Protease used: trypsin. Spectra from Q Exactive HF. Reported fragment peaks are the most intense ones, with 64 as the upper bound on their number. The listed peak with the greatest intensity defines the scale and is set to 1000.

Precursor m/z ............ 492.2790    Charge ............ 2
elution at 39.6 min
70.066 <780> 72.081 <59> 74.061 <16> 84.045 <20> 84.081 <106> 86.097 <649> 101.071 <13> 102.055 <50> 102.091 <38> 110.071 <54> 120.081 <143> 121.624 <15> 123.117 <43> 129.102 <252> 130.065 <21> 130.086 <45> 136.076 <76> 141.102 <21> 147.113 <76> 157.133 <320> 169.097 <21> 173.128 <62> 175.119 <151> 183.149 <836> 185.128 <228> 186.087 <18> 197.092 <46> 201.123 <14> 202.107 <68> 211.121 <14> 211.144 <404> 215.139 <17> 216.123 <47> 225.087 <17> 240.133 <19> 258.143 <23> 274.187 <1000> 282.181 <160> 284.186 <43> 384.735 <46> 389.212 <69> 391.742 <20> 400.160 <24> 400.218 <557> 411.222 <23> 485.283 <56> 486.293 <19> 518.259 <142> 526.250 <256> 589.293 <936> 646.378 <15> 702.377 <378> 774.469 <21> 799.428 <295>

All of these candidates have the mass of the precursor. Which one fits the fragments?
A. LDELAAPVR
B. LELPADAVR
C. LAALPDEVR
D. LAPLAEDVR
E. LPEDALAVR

Candidate D. Ion types: b and y; matched: 2 for A, 2 for B, 6 for C, 10 for D and 4 for E.

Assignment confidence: confident
What each peak is: 274.187: y2, 589.293: y5, 183.149: int(PL-CO), 70.066: immonium P, 86.097: immonium L/I, 400.218: y7^2, 211.144: int(PL), 702.377: y6, 157.133: a2, 799.428: y7, 526.250: int(PLAED), 185.128: b2, 282.181: b3, 175.119: y1, 518.259: y4, 389.212: y3, 72.081: immonium V, 102.055: immonium E, 411.222: int(PLAE), 169.097: int(AP), 141.102: int(AP-CO), 84.045: immonium E-H2O